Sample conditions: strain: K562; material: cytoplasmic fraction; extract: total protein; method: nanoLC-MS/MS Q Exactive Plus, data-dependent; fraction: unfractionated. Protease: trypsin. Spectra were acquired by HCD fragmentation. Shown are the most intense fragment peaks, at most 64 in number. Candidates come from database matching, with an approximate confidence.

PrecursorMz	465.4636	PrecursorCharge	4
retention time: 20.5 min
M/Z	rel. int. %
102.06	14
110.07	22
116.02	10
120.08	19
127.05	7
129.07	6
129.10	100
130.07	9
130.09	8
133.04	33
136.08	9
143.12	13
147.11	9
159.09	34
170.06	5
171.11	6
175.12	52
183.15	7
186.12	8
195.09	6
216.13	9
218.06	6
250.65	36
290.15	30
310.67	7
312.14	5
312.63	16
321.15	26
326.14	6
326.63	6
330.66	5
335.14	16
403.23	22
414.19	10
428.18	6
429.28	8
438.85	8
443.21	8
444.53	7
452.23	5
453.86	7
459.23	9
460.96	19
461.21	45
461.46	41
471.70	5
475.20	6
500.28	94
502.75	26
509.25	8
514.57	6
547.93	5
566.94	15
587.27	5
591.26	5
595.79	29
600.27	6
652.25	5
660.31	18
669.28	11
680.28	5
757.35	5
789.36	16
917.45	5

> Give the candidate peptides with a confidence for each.
C[+57.0215]GKEGHWSKEC[+57.0215]PIDR [99%]

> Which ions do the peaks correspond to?
175.12 y1, 290.15 y2, 403.23 y3, 500.28 y4, 250.65 y4^2, 660.31 y5, 330.66 y5^2, 789.36 y6, 917.45 y7, 459.23 y7^2, 502.75 y8^2, 595.79 y9^2, 443.21 y10^3, 757.35 y12^2, 547.93 y13^3, 566.94 y14^3, 218.06 b2, 475.20 b4, 669.28 b6, 335.14 b6^2, 428.18 b7^2, 471.70 b8^2, 600.27 b10^2, 680.28 b11^2, 453.86 b11^3, 587.27 y9-17^2, 652.25 b6-17, 326.14 b6-18^2, 326.63 b6-17^2, 591.26 b10-18^2, 133.04 a1, 460.96 parent-18^4, 461.21 parent-17^4, 186.12 GK internal, 195.09 GH internal, 216.13 SK internal, 452.23 KEGH internal, 102.06 immonium E, 110.07 immonium H, 159.09 immonium W, 461.46 parent-17^4 M+1

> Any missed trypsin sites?
2, after K3 and K9.